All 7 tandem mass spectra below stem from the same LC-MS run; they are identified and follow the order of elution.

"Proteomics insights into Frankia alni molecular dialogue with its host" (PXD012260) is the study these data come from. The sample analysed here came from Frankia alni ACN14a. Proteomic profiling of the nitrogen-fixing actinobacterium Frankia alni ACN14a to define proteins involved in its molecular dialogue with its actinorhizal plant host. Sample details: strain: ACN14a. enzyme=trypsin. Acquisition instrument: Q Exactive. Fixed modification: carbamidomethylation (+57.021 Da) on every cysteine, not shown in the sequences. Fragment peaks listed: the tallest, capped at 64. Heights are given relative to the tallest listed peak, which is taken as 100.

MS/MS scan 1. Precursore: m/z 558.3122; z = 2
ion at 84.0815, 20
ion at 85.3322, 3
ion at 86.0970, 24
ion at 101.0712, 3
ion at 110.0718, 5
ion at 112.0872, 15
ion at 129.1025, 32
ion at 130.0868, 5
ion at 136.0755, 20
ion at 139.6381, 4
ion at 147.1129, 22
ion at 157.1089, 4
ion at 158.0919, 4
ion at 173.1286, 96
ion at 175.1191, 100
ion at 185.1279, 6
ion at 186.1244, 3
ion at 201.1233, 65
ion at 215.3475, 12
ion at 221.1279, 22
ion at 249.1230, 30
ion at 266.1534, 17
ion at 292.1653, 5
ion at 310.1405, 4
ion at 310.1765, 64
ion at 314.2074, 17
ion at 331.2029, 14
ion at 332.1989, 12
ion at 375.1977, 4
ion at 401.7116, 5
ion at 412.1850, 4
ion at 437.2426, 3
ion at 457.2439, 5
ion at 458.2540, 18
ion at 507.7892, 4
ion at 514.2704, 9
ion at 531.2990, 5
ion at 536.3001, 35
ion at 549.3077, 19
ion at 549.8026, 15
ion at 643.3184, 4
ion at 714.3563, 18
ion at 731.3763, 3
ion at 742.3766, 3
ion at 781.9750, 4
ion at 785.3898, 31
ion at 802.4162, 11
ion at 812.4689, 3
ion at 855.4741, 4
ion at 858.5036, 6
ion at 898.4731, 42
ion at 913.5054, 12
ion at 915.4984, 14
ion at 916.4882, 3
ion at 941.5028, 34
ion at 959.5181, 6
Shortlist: {"TVLAAERAER": 0.99}
Interpreted peaks:
86.0970 L/I immonium
112.0872 R-NH3 immonium
157.1089 y1-H2O
158.0919 y1-NH3
173.1286 a2
175.1191 y1
185.1279 LA internal
201.1233 b2
314.2074 b3
375.1977 y3
401.7116 y7 2+
458.2540 y8 2+
507.7892 y9 2+
514.2704 y4-NH3
531.2990 y4
549.3077 parent-H2O 2+
549.8026 parent-NH3 2+
643.3184 y5-NH3
714.3563 y6-NH3
731.3763 y6
785.3898 y7-NH3
802.4162 y7
812.4689 b8
898.4731 y8-NH3
913.5054 a9
915.4984 y8
941.5028 b9

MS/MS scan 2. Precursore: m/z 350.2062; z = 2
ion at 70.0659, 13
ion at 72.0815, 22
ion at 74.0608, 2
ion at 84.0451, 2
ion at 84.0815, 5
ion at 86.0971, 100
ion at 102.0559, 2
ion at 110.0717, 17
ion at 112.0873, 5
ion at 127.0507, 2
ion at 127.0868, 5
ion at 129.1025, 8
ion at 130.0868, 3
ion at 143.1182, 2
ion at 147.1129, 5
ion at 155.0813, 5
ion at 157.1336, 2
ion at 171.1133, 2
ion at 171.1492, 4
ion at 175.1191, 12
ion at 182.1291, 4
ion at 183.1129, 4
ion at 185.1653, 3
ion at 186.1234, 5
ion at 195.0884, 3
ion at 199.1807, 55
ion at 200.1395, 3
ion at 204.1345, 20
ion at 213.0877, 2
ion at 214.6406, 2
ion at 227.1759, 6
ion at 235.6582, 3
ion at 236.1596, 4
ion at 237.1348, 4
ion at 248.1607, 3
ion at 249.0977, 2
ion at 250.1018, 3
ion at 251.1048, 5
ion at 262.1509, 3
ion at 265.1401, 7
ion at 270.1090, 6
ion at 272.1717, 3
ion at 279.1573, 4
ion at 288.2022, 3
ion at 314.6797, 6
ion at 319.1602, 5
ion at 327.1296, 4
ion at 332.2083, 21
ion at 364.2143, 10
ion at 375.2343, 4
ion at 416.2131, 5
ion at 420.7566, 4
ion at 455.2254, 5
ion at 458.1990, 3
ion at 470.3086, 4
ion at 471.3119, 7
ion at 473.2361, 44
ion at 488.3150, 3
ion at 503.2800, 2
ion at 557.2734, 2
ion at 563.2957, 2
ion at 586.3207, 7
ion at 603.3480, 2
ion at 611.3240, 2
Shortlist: {"LIGPDGK": 0.99}
Interpreted peaks:
70.0659 P immonium
84.0815 K-NH3 immonium
86.0971 L/I immonium
127.0868 GP-CO internal
129.1025 y1-H2O
130.0868 y1-NH3
143.1182 IG-CO internal
147.1129 y1
155.0813 GP internal
171.1133 IG internal
186.1234 y2-H2O
199.1807 a2
204.1345 y2
213.0877 PD internal
227.1759 b2
270.1090 GPD internal
319.1602 y3
327.1296 GPDG internal
416.2131 y4
455.2254 y5-H2O
473.2361 y5
586.3207 y6

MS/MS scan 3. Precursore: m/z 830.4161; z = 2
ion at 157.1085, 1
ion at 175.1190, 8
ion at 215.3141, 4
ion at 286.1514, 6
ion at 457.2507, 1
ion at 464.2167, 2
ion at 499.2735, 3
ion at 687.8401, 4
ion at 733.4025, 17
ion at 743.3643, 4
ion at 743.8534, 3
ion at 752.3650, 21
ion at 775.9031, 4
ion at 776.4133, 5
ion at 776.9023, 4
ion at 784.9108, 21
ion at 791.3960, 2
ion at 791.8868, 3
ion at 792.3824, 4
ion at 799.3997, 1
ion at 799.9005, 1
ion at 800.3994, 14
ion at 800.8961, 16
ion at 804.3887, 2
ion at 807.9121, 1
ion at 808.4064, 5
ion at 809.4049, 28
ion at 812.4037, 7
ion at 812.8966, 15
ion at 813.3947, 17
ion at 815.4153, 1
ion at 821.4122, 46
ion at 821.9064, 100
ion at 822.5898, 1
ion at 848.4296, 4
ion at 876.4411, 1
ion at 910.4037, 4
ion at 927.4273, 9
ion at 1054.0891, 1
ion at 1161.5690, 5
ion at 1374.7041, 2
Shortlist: {"REGRPSEDAILTCR": 0.90}
Interpreted peaks:
157.1085 y1-H2O
175.1190 y1
286.1514 b2
464.2167 b8 2+
499.2735 b4
687.8401 y12 2+
733.4025 y6
743.3643 b13 2+
743.8534 y13-NH3 2+
752.3650 y13 2+
812.4037 b7
821.4122 parent-H2O 2+
821.9064 parent-NH3 2+
848.4296 y7
910.4037 b8-NH3
927.4273 b8

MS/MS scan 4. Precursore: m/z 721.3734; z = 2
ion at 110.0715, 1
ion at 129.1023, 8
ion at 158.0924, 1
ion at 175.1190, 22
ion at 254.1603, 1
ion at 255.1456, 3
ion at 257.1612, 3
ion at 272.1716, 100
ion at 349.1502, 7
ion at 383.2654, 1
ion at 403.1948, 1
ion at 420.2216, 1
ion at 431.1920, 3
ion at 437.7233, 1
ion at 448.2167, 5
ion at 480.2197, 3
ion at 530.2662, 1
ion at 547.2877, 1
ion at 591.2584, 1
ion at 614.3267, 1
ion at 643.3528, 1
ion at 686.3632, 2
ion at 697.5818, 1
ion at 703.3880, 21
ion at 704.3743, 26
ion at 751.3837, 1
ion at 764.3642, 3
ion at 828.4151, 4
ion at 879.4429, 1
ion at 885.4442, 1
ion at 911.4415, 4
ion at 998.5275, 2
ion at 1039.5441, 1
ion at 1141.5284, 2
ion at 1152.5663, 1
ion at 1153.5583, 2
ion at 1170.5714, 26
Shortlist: {"MKFGVQHGIGDPR": 0.95}
Interpreted peaks:
110.0715 H immonium
158.0924 y1-NH3
175.1190 y1
254.1603 y2-H2O
255.1456 y2-NH3
272.1716 y2
614.3267 y6
751.3837 y7
828.4151 b7
879.4429 y8
885.4442 b8
998.5275 b9
1152.5663 b11-H2O
1170.5714 b11

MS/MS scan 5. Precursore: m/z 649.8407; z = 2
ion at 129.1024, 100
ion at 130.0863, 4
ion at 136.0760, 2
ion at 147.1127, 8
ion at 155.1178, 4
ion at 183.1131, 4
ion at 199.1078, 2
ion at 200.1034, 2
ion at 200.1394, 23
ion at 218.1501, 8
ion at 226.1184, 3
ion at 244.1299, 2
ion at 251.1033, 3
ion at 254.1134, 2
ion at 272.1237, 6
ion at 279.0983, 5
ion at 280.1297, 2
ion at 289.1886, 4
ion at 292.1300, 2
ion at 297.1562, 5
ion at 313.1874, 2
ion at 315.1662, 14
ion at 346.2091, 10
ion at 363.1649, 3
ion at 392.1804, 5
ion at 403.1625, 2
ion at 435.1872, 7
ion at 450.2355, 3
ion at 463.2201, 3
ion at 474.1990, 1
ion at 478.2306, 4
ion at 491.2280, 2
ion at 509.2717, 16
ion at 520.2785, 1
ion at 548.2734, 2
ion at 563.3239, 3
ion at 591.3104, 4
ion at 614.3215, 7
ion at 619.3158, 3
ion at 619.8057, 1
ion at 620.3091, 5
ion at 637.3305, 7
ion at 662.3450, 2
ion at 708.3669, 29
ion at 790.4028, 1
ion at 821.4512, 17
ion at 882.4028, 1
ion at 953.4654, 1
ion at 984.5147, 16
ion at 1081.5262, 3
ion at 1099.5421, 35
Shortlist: {"AKDYLAQYGAAK": 0.99}
Interpreted peaks:
129.1024 y1-H2O
130.0863 y1-NH3
136.0760 Y immonium
147.1127 y1
183.1131 b2-NH3
200.1034 AQ internal
200.1394 b2
218.1501 y2
244.1299 KD internal
251.1033 DY-CO internal
279.0983 DY internal
289.1886 y3
292.1300 QY internal
297.1562 b3-H2O
313.1874 LAQ internal
315.1662 b3
346.2091 y4
363.1649 AQY internal
392.1804 DYL internal
450.2355 a4
463.2201 DYLA internal
478.2306 b4
509.2717 y5
520.2785 KDYL internal
591.3104 b5
614.3215 y11 2+
620.3091 y6-NH3
637.3305 y6
662.3450 b6
708.3669 y7
790.4028 b7
821.4512 y8
953.4654 b8
984.5147 y9
1081.5262 b10
1099.5421 y10

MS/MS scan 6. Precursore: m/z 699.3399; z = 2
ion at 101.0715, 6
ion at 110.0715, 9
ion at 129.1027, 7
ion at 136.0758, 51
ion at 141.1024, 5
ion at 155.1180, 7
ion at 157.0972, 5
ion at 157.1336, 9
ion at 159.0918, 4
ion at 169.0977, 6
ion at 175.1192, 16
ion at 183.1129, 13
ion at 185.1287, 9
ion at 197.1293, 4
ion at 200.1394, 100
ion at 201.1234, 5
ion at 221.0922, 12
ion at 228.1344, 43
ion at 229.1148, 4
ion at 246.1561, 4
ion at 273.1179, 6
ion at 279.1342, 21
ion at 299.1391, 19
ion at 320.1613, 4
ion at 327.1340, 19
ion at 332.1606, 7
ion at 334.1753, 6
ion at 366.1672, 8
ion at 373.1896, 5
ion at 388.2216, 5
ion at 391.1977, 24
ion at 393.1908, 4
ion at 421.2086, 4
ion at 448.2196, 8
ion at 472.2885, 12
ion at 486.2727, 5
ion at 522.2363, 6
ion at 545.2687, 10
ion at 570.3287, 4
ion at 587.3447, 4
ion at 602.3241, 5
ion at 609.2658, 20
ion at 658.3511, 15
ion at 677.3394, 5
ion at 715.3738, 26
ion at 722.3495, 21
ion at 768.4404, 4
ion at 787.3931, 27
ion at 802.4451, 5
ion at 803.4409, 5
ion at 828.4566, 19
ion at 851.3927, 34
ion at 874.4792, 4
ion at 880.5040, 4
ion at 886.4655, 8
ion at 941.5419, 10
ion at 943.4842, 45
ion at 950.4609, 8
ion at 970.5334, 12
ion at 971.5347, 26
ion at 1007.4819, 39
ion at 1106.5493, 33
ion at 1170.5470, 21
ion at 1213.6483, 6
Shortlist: {"NLYGVELSEM(+15.99)AR": 0.99}
Interpreted peaks:
129.1027 GV-CO internal
136.0758 Y immonium
157.0972 GV internal
175.1192 y1
183.1129 LS-H2O internal
200.1394 a2
201.1234 LS internal
221.0922 YG internal
228.1344 b2
246.1561 y2
320.1613 YGV internal
334.1753 LYG internal
373.1896 b3-H2O
391.1977 b3
393.1908 y3
448.2196 b4
522.2363 y4
545.2687 y5-CH4SO
609.2658 y5
722.3495 y6
787.3931 y7-CH4SO
851.3927 y7
886.4655 y8-CH4SO
943.4842 y9-CH4SO
950.4609 y8
1007.4819 y9
1106.5493 y10-CH4SO
1170.5470 y10
Apparently also in the isolation window: IASGQLLGADTPVR [z=2] - b2 185.1287, y4 472.2885, b6 570.3287, y6 658.3511, y7 715.3738, y8 828.4566, y9 941.5419, y12 1213.6483

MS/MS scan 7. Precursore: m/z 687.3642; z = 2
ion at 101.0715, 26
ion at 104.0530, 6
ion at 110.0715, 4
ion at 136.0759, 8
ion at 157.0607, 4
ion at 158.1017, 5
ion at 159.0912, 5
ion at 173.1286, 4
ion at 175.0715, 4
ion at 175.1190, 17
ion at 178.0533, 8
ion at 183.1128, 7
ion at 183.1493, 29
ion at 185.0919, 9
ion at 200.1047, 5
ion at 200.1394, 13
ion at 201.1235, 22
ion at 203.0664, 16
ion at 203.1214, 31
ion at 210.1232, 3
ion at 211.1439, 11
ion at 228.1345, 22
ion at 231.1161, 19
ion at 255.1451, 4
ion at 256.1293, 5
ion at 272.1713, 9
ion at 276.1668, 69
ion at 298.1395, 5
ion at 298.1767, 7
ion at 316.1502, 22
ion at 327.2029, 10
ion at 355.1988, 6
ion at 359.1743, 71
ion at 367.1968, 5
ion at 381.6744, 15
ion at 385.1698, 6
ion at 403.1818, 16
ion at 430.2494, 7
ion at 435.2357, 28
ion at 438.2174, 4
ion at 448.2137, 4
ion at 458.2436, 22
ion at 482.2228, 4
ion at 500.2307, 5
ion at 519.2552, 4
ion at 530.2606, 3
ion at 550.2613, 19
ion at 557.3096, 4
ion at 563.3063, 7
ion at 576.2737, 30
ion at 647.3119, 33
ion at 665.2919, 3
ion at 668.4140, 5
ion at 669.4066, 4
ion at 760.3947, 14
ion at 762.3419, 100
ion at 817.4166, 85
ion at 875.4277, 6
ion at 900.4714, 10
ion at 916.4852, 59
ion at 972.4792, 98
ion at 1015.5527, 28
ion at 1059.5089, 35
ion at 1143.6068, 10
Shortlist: {"MVQVVGLAGAGDTR": 0.99}
Interpreted peaks:
101.0715 Q immonium
104.0530 M immonium
175.1190 y1
200.1047 AGA internal
200.1394 VQ-CO internal
203.1214 a2
228.1345 VQ internal
231.1161 b2
276.1668 y2
327.2029 VQV internal
359.1743 b3
430.2494 a4
448.2137 y4
458.2436 b4
519.2552 y5
557.3096 b5
563.3063 y12-H2O 2+
576.2737 y6
647.3119 y7
760.3947 y8
817.4166 y9
916.4852 y10
1015.5527 y11
1143.6068 y12
Apparently also in the isolation window: SDISPIPDDYPR [z=2] - b2 203.0664, y2 272.1713, b3 316.1502, b4 403.1818, y3 435.2357, y4 550.2613, y5 665.2919, y6 762.3419, y7 875.4277, y8 972.4792, y9 1059.5089